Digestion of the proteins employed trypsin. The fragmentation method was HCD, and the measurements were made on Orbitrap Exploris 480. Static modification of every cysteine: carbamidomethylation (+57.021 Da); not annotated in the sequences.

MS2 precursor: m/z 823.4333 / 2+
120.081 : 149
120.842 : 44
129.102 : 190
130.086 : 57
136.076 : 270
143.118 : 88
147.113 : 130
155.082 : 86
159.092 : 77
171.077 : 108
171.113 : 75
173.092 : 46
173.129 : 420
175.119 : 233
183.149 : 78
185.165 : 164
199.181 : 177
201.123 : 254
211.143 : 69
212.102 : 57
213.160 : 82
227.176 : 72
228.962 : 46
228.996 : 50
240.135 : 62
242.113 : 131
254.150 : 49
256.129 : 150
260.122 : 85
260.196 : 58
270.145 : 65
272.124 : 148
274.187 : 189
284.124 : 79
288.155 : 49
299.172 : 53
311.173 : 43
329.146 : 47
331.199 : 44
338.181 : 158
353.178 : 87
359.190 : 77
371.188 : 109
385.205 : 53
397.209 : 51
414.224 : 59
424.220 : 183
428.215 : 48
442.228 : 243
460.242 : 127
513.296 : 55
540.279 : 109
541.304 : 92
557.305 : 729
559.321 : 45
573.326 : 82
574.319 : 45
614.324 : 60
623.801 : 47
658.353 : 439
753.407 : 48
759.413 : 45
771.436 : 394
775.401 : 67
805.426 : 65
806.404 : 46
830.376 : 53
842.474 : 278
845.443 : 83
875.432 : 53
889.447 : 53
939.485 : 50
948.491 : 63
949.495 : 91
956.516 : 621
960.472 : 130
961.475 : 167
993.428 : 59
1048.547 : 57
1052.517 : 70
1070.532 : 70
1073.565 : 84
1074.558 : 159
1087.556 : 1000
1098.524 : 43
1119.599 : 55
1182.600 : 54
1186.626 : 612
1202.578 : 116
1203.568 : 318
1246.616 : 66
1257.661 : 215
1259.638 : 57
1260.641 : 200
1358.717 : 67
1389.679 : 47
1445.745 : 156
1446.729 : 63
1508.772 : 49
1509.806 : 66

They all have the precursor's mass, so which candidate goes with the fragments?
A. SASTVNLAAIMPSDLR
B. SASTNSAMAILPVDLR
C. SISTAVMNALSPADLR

Result: C, SISTAVMNALSPADLR. Matches (b and y ions) = 1 for A, 1 for B and 14 for C.

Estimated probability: 0.99
Fragment matches: 143.118 [int. AV-CO], 155.082 [int. TA-H2O], 171.113 [int. AV], 173.092 [int. TA], 173.129 [a2], 175.119 [y1], 201.123 [b2], 242.113 [int. STA-H2O], 256.129 [int. SPA], 260.122 [int. STA], 270.145 [b3-H2O], 284.124 [int. PAD], 288.155 [b3], 299.172 [int. NAL], 359.190 [int. STAV], 397.209 [int. PADL], 442.228 [b5-H2O], 460.242 [b5], 541.304 [b6-H2O], 658.353 [y6], 771.436 [y7], 842.474 [y8], 875.432 [b9], 939.485 [y9-NH3], 956.516 [y9], 1070.532 [y10-NH3], 1087.556 [y10], 1186.626 [y11], 1257.661 [y12], 1358.717 [y13], 1445.745 [y14]